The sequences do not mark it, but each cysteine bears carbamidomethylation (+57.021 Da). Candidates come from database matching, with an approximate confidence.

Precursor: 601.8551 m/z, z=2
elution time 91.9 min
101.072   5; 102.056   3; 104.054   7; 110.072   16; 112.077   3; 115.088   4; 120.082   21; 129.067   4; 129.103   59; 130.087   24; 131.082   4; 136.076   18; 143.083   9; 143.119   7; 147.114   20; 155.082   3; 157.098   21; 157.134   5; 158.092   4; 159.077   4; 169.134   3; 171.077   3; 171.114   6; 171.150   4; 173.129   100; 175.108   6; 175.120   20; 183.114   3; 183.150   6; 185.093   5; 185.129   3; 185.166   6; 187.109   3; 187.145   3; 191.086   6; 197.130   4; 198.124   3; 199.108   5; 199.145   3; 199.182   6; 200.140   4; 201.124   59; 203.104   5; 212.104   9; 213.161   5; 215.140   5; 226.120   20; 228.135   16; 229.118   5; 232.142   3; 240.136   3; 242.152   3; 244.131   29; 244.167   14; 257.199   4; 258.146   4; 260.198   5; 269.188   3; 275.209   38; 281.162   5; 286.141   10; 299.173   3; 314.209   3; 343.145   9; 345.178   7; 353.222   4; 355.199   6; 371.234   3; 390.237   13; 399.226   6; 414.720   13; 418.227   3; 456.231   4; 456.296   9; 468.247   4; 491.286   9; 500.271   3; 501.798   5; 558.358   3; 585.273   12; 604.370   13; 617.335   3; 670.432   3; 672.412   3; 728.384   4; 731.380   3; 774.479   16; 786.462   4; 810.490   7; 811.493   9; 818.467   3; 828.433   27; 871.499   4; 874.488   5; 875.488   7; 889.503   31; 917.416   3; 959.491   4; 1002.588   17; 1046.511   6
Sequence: SLIDGILTN[Deamidated]KK
Confidence: 99%
Formula: C53H95N13O18 | Species: Homo sapiens | Neutral mass: 1201.696 Da
Assignments: 147.114 (y1), 275.209 (y2), 390.237 (y3), 491.286 (y4), 604.370 (y5), 774.479 (y7), 889.503 (y8), 1002.588 (y9), 501.798 (y9++), 201.124 (b2), 314.209 (b3), 129.103 (y1-H2O), 130.087 (y1-NH3), 257.199 (y2-H2O), 871.499 (y8-H2O), 183.114 (b2-H2O), 468.247 (b5-H2O), 173.129 (a2), 286.141 (internal IDG), 345.178 (internal TN[Deamidated]K), 399.226 (internal LIDG)

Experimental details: Source species: Homo sapiens. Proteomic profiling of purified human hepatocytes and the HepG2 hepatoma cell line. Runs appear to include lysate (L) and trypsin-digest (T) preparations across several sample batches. Sample conditions: method: Q Exactive, LC-MS/MS. Proteins were digested with trypsin. The fragments were produced by HCD.